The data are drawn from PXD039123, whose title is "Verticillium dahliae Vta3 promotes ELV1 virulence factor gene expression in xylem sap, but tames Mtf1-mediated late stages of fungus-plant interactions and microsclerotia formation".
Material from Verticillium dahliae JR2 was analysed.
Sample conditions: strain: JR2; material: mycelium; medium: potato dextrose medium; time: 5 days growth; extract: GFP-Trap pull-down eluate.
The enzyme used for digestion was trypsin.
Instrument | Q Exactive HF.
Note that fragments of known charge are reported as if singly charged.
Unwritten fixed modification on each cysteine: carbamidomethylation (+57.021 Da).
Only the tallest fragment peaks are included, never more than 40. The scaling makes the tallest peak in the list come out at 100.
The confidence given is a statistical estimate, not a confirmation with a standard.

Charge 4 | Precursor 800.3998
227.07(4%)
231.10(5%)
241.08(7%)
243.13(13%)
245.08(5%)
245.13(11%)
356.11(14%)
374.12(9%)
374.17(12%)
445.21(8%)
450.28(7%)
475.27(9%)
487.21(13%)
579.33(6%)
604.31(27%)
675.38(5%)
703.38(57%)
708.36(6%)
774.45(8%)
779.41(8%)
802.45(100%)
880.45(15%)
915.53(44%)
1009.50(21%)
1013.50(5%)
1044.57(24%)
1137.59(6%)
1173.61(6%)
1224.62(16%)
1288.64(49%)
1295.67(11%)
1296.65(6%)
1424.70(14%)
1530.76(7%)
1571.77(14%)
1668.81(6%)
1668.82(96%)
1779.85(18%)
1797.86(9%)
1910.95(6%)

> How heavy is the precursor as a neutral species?
3197.570 Da, calculated as (m/z − 1.00728) × 4.

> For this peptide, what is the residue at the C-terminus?
R (arginine).

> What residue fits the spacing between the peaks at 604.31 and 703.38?
Observed 99.07, residue mass 99.07, matched to valine (V).

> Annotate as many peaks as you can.
y3 +FKR = 450.28; y4 +E = 579.33; y5 +E = 708.36; y6 +A = 779.41; y7 +T = 880.45; y8 +E = 1009.50; y9 +K = 1137.59; y10 +S = 1224.62; y11 +A = 1295.67; y12 +E = 1424.70; y13 +F = 1571.77; y14 +P = 1668.82; y15 +E = 1797.86; y16 +L = 1910.95; y17²⁺ +D = 1013.50; b4 = 475.27; b5 +E = 604.31; b6 +V = 703.38; b7 +V = 802.45; b8 +I = 915.53; b9 +E = 1044.57; b10 +E = 1173.61; b11 +D = 1288.64; b13 +LE = 1530.76; y15-H2O = 1779.85; a6 = 675.38; a7 = 774.45; internal-ED-H2O = 227.07; internal-ET = 231.10; internal-IE = 243.13; internal-ED = 245.08; internal-PF = 245.13; internal-EED-H2O = 356.11; internal-EED = 374.12; internal-EPF = 374.17; internal-PFEA = 445.21; internal-IEED = 487.21

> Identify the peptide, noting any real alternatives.
[Gln->pyro-Glu]-QLLHEVVIEEDLEPFEASKETAEEFKR [0.99]

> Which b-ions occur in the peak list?
b4, b5, b6, b7, b8, b9, b10, b11 and b13.

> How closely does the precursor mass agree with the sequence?
Calc. m/z 800.4015, error -2.1 ppm.

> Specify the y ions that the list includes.
y3, y4, y5, y6, y7, y8, y9, y10, y11, y12, y13, y14, y15, y16 and y17.